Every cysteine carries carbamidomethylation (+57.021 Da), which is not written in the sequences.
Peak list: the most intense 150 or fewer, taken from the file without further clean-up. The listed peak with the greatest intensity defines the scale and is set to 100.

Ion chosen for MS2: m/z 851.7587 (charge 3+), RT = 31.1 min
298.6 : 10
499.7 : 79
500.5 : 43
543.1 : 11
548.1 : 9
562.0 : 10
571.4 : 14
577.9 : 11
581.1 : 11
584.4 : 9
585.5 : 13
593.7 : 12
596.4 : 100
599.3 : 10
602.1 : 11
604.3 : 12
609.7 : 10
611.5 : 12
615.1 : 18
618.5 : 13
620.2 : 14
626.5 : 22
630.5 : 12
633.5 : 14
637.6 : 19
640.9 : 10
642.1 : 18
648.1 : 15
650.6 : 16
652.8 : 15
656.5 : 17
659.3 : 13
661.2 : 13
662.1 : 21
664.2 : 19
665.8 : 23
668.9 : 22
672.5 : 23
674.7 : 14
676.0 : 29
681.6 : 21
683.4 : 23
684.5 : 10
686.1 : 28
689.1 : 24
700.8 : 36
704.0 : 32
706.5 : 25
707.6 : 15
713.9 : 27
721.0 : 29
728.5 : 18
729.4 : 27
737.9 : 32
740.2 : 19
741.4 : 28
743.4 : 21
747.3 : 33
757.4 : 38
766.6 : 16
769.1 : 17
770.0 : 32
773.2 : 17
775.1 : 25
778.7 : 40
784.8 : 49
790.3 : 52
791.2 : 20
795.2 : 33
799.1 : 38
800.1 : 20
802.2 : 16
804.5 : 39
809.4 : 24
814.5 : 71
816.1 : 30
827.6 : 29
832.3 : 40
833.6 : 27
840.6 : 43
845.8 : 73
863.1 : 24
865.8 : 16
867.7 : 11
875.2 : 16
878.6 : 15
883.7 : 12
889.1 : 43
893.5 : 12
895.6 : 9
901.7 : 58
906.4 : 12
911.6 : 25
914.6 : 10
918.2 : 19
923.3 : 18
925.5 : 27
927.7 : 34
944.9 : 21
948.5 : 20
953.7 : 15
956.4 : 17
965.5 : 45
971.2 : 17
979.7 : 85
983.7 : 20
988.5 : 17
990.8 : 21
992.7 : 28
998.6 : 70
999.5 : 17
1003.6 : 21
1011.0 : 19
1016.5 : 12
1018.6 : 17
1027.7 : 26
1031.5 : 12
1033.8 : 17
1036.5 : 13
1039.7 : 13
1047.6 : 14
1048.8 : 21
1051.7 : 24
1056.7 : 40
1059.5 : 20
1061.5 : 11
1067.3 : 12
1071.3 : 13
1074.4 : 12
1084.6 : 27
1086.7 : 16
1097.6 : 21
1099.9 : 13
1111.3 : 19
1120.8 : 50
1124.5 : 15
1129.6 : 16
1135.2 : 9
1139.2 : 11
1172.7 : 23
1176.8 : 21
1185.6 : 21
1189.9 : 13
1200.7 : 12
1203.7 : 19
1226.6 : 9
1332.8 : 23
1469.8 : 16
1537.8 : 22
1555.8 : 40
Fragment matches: 596.4 y(6), 979.7 b(17)^2+, 845.8 parent-18^3+, 814.5 y(22)^3+, 998.6 y(10), 901.7 y(9), 778.7 b(13)^2+, 1056.7 y(19)^2+, 1555.8 b(13), 804.5 y(8), 927.7 y(17)^2+, 1084.6 b(9), 1332.8 y(13), 1172.7 y(12), 1203.7 b(10)-18, 999.5 y(10) isotope, 1469.8 y(14), 571.4 b(5), 611.5 b(10)^2+
ID: LAQEEEQKKHCSSPPAHPPGVAR (99%)
Elemental formula: C108H173N35O35S | Theoretical neutral mass: 2552.2554 Da | Precursor mass error: -0.4 ppm | Cleavages seen: 11 of 22 | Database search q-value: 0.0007 | Species: Pogona vitticeps | Stretches of unproven order: A2-E4, Q7-K9, A16-H17, P18-R23

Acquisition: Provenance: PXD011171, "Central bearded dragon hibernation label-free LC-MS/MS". Sample species: Pogona vitticeps. enzyme=trypsin. Instrument of acquisition: Orbitrap Fusion Lumos. Low-resolution MS/MS; allow 0.5 m/z on fragment masses.